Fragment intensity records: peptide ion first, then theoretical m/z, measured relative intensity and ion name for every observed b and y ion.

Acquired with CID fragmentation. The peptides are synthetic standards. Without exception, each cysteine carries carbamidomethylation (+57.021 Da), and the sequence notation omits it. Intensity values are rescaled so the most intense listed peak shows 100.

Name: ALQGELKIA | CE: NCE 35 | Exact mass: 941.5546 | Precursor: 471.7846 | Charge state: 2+
# mz | int | assignment
185.128 | 20 | b2+
203.139 | 35 | y2+
287.184 | 8 | y5++
313.187 | 20 | b3+
331.234 | 14 | y3+
370.719 | 63 | b7++
379.724 | 82 | y7++
427.261 | 73 | b8++
436.266 | 9 | y8++
444.318 | 17 | y4+
499.251 | 8 | b5+
573.361 | 6 | y5+
612.335 | 29 | b6+
630.382 | 67 | y6+
740.430 | 100 | b7+
758.441 | 28 | y7+
853.514 | 32 | b8+
$$$$

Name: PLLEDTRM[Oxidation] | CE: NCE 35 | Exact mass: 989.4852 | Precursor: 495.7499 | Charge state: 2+
# mz | int | assignment
166.053 | 19 | y1+
211.144 | 33 | b2+
269.618 | 1 | y4++
322.154 | 4 | y2+
324.228 | 13 | b3+
390.681 | 5 | y6++
413.227 | 7 | b7++
423.202 | 46 | y3+
447.223 | 5 | y7++
453.271 | 13 | b4+
538.229 | 24 | y4+
568.298 | 29 | b5+
667.272 | 46 | y5+
669.345 | 6 | b6+
780.356 | 100 | y6+
825.446 | 14 | b7+
893.440 | 12 | y7+
$$$$

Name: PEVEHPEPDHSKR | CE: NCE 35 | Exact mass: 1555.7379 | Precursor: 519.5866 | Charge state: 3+
# mz | int | assignment
175.119 | 10 | y1+
227.103 | 26 | b2+
264.156 | 14 | y4++
326.171 | 4 | b3+
370.196 | 53 | y6++
390.246 | 7 | y3+
409.688 | 99 | b7++
434.717 | 3 | y7++
455.214 | 10 | b4+
458.214 | 1 | b8++
483.244 | 100 | y8++
515.727 | 3 | b9++
527.305 | 19 | y4+
551.773 | 25 | y9++
584.257 | 7 | b10++
592.273 | 49 | b5+
616.294 | 7 | y10++
627.773 | 5 | b11++
642.332 | 4 | y5+
665.829 | 48 | y11++
689.325 | 1 | b6+
691.820 | 14 | b12++
730.350 | 36 | y12++
739.385 | 62 | y6+
818.368 | 26 | b7+
965.480 | 5 | y8+
1030.448 | 1 | b9+
$$$$

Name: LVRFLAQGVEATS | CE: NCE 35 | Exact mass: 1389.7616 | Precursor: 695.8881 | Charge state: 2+
# mz | int | assignment
207.098 | 2 | y2+
213.160 | 1 | b2+
278.135 | 2 | y3+
369.261 | 7 | b3+
407.177 | 10 | y4+
414.758 | 3 | b7++
443.269 | 3 | b8++
492.803 | 11 | b9++
506.246 | 3 | y5+
516.329 | 4 | b4+
557.324 | 21 | b10++
563.267 | 11 | y6+
589.812 | 2 | y11++
592.843 | 57 | b11++
629.413 | 67 | b5+
639.346 | 9 | y12++
643.367 | 100 | b12++
700.450 | 7 | b6+
762.363 | 12 | y8+
828.509 | 30 | b7+
875.447 | 1 | y9+
885.531 | 5 | b8+
984.599 | 48 | b9+
1022.515 | 6 | y10+
1113.641 | 22 | b10+
1178.616 | 2 | y11+
1184.679 | 22 | b11+
$$$$

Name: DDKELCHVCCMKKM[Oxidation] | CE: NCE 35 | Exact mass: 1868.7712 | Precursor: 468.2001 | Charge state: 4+
# mz | int | assignment
185.099 | 2 | y4+++
231.061 | 1 | b2+
370.496 | 5 | y8+++
422.243 | 2 | y3+
423.839 | 7 | y9+++
437.176 | 7 | y6++
439.839 | 100 | b10+++
449.690 | 6 | b7++
486.710 | 13 | y7++
488.199 | 3 | b4+
499.224 | 5 | b8++
504.548 | 4 | y11+++
526.217 | 2 | b12+++
547.246 | 19 | y12+++
553.284 | 2 | y4+
555.240 | 15 | y8++
568.916 | 4 | b13+++
579.239 | 4 | b9++
585.589 | 6 | y13+++
601.283 | 2 | b5+
635.255 | 3 | y9++
691.797 | 1 | y10++
756.318 | 2 | y11++
761.313 | 1 | b6+
$$$$

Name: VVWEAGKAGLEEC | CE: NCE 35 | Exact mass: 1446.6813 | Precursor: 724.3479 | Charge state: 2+
# mz | int | assignment
308.091 | 7 | y2+
385.223 | 7 | b3+
385.713 | 2 | b7++
437.134 | 9 | y3+
506.285 | 4 | b10++
514.266 | 15 | b4+
532.240 | 4 | y10++
550.218 | 9 | y4+
585.303 | 28 | b5+
607.239 | 22 | y5+
625.280 | 100 | y11++
635.327 | 33 | b12++
642.325 | 37 | b6+
674.814 | 11 | y12++
678.276 | 50 | y6+
770.420 | 30 | b7+
806.371 | 11 | y7+
841.457 | 20 | b8+
863.393 | 57 | y8+
898.478 | 9 | b9+
934.430 | 35 | y9+
1011.562 | 37 | b10+
1063.472 | 13 | y10+
1140.605 | 30 | b11+
1249.552 | 9 | y11+
1269.647 | 37 | b12+
$$$$